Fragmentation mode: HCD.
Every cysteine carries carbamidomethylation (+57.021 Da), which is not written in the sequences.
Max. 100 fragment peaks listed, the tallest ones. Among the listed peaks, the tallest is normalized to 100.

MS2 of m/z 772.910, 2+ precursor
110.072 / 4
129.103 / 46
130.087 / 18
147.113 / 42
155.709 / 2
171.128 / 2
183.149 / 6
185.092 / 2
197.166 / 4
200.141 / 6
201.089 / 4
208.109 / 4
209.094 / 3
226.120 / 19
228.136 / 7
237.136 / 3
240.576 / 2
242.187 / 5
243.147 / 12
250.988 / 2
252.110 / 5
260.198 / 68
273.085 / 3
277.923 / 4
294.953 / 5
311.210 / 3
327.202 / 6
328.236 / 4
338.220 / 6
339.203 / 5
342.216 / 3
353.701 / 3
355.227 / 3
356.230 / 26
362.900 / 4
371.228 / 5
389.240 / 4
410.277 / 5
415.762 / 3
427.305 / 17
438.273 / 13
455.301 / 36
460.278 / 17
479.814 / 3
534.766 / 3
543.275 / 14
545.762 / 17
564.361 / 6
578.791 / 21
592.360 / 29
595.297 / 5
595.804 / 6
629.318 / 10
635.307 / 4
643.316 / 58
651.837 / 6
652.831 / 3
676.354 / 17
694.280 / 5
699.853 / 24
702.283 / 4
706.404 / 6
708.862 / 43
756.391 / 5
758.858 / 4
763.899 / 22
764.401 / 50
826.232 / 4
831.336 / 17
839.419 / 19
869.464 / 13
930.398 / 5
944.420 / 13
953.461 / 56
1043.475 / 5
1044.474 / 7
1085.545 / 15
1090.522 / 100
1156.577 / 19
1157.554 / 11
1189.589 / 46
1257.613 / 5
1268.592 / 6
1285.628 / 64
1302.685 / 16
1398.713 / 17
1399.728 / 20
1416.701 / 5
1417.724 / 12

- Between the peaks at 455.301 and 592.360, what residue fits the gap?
  The residue mass of histidine (H) is 137.059, which matches the gap of 137.059.

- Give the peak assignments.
  147.113: y1; 260.198: y2; 389.240: y3; 460.278: y4; 676.354: y6; 839.419: y7; 953.461: y8; 1090.522: y9; 545.762: y9++; 1189.589: y10; 595.297: y10++; 1302.685: y11; 651.837: y11++; 1416.701: y12; 708.862: y12++; 243.147: b2; 356.230: b3; 455.301: b4; 592.360: b5; 706.404: b6; 353.701: b6++; 869.464: b7; 1085.545: b9; 543.275: b9++; 1156.577: b10; 578.791: b10++; 1285.628: b11; 643.316: b11++; 1398.713: b12; 699.853: b12++; 129.103: y1-H2O; 130.087: y1-NH3; 242.187: y2-H2O; 371.228: y3-H2O; 226.120: b2-NH3; 338.220: b3-H2O; 339.203: b3-NH3; 438.273: b4-NH3; 534.766: b9-NH3++; 1268.592: b11-NH3; 328.236: a3; 427.305: a4; 564.361: a5; 763.899: p-H2O++; 764.401: p-NH3++; 200.141: internal NI-CO; 201.089: internal EA; 228.136: internal NI; 237.136: internal VH; 252.110: internal HN; 327.202: internal NIV; 110.072: imm(H); 1399.728: b12 isotope

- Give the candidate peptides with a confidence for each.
  KNIVHNYSEAEIK
Chance of being right: 0.99
Alternative assignments: none in contention